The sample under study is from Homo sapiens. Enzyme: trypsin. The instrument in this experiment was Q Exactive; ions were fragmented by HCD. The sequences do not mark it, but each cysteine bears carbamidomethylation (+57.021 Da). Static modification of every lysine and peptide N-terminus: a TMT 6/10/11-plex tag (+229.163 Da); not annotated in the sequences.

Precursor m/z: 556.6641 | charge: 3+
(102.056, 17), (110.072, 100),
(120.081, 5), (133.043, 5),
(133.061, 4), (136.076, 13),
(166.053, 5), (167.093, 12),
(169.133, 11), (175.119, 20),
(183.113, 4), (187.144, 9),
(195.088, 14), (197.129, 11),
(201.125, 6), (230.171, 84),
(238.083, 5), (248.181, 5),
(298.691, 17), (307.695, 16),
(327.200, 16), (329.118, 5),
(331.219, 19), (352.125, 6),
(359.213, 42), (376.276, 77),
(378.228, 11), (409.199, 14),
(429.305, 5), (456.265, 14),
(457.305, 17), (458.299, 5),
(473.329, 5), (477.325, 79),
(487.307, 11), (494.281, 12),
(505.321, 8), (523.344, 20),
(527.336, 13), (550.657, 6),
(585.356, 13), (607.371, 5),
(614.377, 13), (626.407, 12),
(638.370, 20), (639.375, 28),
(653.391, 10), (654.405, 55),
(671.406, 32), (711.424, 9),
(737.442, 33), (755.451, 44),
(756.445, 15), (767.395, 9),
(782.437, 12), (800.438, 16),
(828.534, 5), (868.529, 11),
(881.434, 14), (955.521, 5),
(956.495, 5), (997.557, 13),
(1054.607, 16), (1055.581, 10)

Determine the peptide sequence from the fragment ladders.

Charge 3+ and m/z 556.6641 put the neutral mass of the precursor at 1666.970 Da.

Starting from water plus a proton (19.018), the y series reads from the C-terminus:
y1 376.276: +357.258 = K(+229.16)
y2 477.325: +101.049 = T
y3 614.377: +137.052 = H
y4 671.406: +57.029 = G
y5 800.438: +129.032 = E
From the last y ion to the intact peptide (MH+): 867.54 = a gap, not read here

Beginning at a proton (1.007), read the b ions from the N-terminus:
b1 359.213: +358.206 = E with the terminal +229.16
b2 456.265: +97.052 = P
b4 654.405: +198.140 = tentatively V + V
b5 755.451: +101.046 = T
b6 868.529: +113.078 = L/I
b ion 1054.607: +186.078 = possibly W, or A + D, or E + G
MH+ - H2O - last b ion: 595.36 = a gap, not read here

Putting the steps together: EP<gap 198.140>TLEGHTK. This is not a full sequence. I and L are not distinguished.

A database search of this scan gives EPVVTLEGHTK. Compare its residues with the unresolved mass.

VV accounts for the 198.140 gap (calc. 198.137).
The peptide's calculated mass is 1666.966 Da.

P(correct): 99%
Annotation: 102.06 = Imm-E; 110.07 = Imm-H; 167.09 = internal GH-CO; 169.13 = internal PV-CO; 183.11 = internal VT-H2O; 195.09 = internal GH; 197.13 = internal PV; 201.13 = internal VT; 230.17 = intact tag; 298.69 = y3-H2O^2; 307.70 = y3^2; 327.20 = y4-H2O^2; 331.22 = a1; 359.21 = b1; 376.28 = y1; 456.27 = b2; 477.33 = y2; 527.34 = a3; 550.66 = parent-H2O^3; 614.38 = y3; 626.41 = a4; 639.38 = internal PVVTLE; 653.39 = y4-H2O; 654.41 = b4; 671.41 = y4; 737.44 = b5-H2O; 755.45 = b5; 782.44 = y5-H2O; 800.44 = y5; 868.53 = b6; 997.56 = y7-NH3; 1054.61 = b8